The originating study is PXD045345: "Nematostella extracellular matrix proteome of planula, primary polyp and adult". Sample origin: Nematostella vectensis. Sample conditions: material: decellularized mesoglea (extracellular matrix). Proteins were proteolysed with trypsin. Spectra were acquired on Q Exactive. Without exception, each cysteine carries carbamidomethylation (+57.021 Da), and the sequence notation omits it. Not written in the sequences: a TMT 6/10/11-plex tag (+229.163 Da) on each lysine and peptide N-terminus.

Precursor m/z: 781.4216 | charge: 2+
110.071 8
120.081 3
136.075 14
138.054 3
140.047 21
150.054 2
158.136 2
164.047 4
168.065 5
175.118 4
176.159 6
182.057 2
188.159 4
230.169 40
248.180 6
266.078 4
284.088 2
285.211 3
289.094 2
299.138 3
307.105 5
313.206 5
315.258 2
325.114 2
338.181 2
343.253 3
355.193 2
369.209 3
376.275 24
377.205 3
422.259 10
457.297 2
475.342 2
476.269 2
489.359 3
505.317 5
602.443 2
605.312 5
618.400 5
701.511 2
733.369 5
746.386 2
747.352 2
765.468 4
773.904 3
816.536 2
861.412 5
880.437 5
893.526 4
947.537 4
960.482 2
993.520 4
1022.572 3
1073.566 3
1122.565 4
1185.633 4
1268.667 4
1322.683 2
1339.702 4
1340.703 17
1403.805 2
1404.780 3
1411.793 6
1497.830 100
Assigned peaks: 376.275 -> y1+ +K; 505.317 -> y2+ +E; 618.400 -> y3+ +L; 765.468 -> y4+ +F; 893.526 -> y5+ +Q; 1022.572 -> y6+ +E; 1185.633 -> y7+ +Y; 377.205 -> b1+ +M(ox); 476.269 -> b2-CH4SO+; 605.312 -> b3-CH4SO+; 733.369 -> b4-CH4SO+; 880.437 -> b5-CH4SO+; 993.520 -> b6-CH4SO+; 1122.565 -> b7-CH4SO+; 120.081 -> imm(F); 136.075 -> imm(Y); 230.169 -> tag ion
Peptide matches: {"M(ox)YEQFLEK": "confident"}
PTMs: oxidation on M1; Theoretical neutral mass: 1560.8264 Da; Mass error: +1.5 ppm; Matched intensity: 32%; Bond coverage: 7 of 7; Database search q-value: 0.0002; Protein: Cyclic nucleotide-binding domain-containing protein (NEMVEDRAFT_v1g83866, A7RJW7); Measured neutral mass: 1560.829 Da; Residues whose order the peaks leave open: none